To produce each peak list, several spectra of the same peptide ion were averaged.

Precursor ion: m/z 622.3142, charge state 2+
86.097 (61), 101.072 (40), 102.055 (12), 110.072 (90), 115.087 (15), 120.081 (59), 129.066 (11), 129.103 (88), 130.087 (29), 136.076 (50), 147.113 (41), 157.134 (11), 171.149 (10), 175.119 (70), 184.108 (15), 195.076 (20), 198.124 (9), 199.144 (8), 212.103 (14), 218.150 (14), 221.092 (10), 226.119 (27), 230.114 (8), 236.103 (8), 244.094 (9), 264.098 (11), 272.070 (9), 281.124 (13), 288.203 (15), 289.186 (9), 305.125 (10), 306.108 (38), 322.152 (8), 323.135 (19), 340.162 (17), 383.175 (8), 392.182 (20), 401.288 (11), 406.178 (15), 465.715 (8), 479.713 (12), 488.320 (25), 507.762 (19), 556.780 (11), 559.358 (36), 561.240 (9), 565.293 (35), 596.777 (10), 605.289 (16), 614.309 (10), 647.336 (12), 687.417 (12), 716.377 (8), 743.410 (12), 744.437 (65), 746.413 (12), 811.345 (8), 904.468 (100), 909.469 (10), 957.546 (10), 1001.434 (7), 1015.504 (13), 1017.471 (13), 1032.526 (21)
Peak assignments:
- imm(L/I), 86.097
- imm(Q), 101.072
- y1, 175.119
- a2, 184.108
- b2-NH3, 195.076
- internal PQ-CO, 198.124
- b2, 212.103
- internal PQ, 226.119
- y2, 288.203
- b3-H2O, 322.152
- b3-NH3, 323.135
- b3, 340.162
- y3, 401.288
- y4, 488.320
- y9-H2O++, 507.762
- y10-NH3++, 556.780
- y5, 559.358
- y10++, 565.293
- y6, 687.417
- y7, 744.437
- y8, 904.468
- y9-NH3, 1015.504
- y9, 1032.526
Likeliest peptide: NPQC[+57.0215]GQASLIR
Certainty: high, 99%
Calculated monoisotopic mass: 1242.6139 Da
Explained intensity: 47%
Cleavages seen: 10 of 10

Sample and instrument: The sample analysed here came from Escherichia coli. The spectra were recorded with HCD fragmentation.